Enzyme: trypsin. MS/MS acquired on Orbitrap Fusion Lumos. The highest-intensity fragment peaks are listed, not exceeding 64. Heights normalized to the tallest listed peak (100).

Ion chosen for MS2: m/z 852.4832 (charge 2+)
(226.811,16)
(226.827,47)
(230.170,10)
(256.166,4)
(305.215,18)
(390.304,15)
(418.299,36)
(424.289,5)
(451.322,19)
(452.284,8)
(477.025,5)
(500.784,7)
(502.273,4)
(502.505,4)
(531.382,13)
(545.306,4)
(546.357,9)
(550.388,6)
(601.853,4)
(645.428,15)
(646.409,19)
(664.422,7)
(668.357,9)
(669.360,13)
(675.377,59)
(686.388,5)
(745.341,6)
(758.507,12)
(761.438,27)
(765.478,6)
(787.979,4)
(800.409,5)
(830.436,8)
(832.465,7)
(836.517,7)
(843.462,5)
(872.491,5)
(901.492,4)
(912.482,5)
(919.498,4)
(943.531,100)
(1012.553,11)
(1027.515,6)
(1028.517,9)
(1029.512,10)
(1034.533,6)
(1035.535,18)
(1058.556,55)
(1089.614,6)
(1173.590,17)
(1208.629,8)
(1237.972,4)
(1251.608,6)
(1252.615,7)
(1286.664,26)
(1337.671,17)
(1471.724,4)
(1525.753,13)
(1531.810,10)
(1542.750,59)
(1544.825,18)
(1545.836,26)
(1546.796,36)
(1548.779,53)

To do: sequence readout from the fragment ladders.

Given a precursor m/z of 852.4832 and a charge of 2+, the neutral mass equals 1702.952 Da.

y ions: C-terminus first, starting mass water plus a proton (19.018):
y 502.273: +483.255 = a stretch of undetermined residues
y 686.388: +184.115 = a gap that fits A + L/I (order open)
y 872.491: +186.103 = a gap that fits S + V (order open)
y 943.531: +71.040 = A
y 1058.556: +115.025 = a mass that would fit D
y 1173.590: +115.034 = D
y 1286.664: +113.074 = L/I
How far from the last y ion to MH+? 417.30 = L/I with the terminal +304.21

b-ion series, N-terminus onward, starting at 1.007 (a proton):
b1 418.299: +417.292 = L/I with the terminal +304.21
b2 531.382: +113.083 = L/I
b3 646.409: +115.027 = D
b4 761.438: +115.029 = a mass that would fit D
b5 832.465: +71.027 = A
b6 919.498: +87.033 = S
b8 1089.614: +170.116 = a gap that fits A + V, or G + L/I (order open)

Between the cleavages of b 919.498 and y 686.388, by the precursor mass: 99.08 = V
Between the cleavages of b 1089.614 and y 686.388, by the precursor mass: 71.04 = A
Between the cleavages of b 1089.614 and y 502.273, by the precursor mass: 113.08 = L/I

Result: (tmtpro)-LLD<gap 115.029>ASVAL<gap 483.255>, incomplete where a mass is shown. Mass does not tell L from I, so L stands for either.

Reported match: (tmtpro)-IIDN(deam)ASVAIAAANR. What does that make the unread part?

115.029: N(deam), 115.027 by calculation
483.255: AAANR, 483.255 by calculation
Whole peptide: calculated 1702.954 Da, measured 1702.952.

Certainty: high, 99%
Ions assigned:
mz,ion
502.273,y5
686.388,y7
872.491,y9
943.531,y10
1058.556,y11
1173.590,y12
1286.664,y13
418.299,b1
531.382,b2
646.409,b3
761.438,b4
832.465,b5
919.498,b6
1089.614,b8
669.360,y7-17
901.492,b6-18
390.304,a1
256.166,internal AIA
305.215,cleaved tag